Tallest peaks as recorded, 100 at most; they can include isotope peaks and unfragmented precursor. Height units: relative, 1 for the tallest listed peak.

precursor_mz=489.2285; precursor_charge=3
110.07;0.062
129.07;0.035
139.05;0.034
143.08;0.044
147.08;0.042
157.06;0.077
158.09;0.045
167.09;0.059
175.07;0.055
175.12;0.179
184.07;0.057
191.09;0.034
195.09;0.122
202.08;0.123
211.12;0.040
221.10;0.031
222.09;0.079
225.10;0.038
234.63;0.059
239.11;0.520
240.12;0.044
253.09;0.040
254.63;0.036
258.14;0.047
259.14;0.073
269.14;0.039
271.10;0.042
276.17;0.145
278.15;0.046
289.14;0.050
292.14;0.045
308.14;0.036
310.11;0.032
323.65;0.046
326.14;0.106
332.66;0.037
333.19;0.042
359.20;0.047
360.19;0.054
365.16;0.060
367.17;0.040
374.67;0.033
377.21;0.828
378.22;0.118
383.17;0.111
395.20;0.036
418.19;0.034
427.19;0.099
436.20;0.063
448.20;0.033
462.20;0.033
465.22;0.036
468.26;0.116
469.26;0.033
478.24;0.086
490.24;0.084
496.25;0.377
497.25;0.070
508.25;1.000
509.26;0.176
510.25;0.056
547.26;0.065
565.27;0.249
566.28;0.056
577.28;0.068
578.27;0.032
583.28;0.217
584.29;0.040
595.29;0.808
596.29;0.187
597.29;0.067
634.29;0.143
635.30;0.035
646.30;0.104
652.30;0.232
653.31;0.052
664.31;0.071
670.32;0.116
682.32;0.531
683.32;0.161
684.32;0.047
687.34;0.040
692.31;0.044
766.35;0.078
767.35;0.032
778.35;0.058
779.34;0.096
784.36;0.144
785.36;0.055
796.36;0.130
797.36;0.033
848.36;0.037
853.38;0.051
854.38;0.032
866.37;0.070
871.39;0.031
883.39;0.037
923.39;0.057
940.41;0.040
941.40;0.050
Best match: THSGLSSNSSMTTR
How sure: 0.99
Chemical formula: C56H96N20O24S
Monoisotopic mass: 1464.6627 Da
Share of listed intensity explained: 84%
Species: Homo sapiens
Order not fixed by the main ion series: T1-H2
Interpreted peaks: 110.07 (imm H); 147.08 (internal SS-CO); 157.06 (internal SS-H2O); 158.09 (y1-NH3); 175.07 (internal SS); 175.12 (y1); 184.07 (internal SN-H2O); 202.08 (internal SN); 211.12 (a2); 221.10 (b2-H2O); 225.10 (internal HS); 239.11 (b2); 240.12 (b2 13C); 254.63 (y4 2+); 258.14 (internal SGL); 259.14 (y2-NH3); 276.17 (y2); 289.14 (y5-H2O 2+); 292.14 (b6 2+); 308.14 (b3-H2O); 326.14 (b3); 332.66 (y6-H2O 2+); 359.20 (y3-H2O); 360.19 (y3-NH3); 365.16 (b4-H2O); 377.21 (y3); 378.22 (y3 13C); 383.17 (b4); 395.20 (internal HSGL); 427.19 (b9-H2O 2+); 436.20 (b9 2+); 468.26 (a5); 469.26 (a5 13C); 478.24 (b5-H2O); 490.24 (y4-H2O); 496.25 (b5); 497.25 (b5 13C); 508.25 (y4); 509.26 (y4 13C); 565.27 (b6-H2O); 566.28 (b6-H2O 13C); 577.28 (y5-H2O); 583.28 (b6); 584.29 (b6 13C); 595.29 (y5); 596.29 (y5 13C); 652.30 (b7-H2O); 653.31 (b7-H2O 13C); 664.31 (y6-H2O); 670.32 (b7); 682.32 (y6); 683.32 (y6 13C); 684.32 (y6 13C2); 766.35 (b8-H2O); 767.35 (b8-H2O 13C); 778.35 (y7-H2O); 779.34 (y7-NH3); 784.36 (b8); 785.36 (b8 13C); 796.36 (y7); 797.36 (y7 13C); 853.38 (b9-H2O); 866.37 (y8-NH3); 871.39 (b9); 883.39 (y8); 940.41 (b10-H2O); 941.40 (b10-NH3)

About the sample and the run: The biological material was derived from Homo sapiens. Fragmentation was carried out by HCD.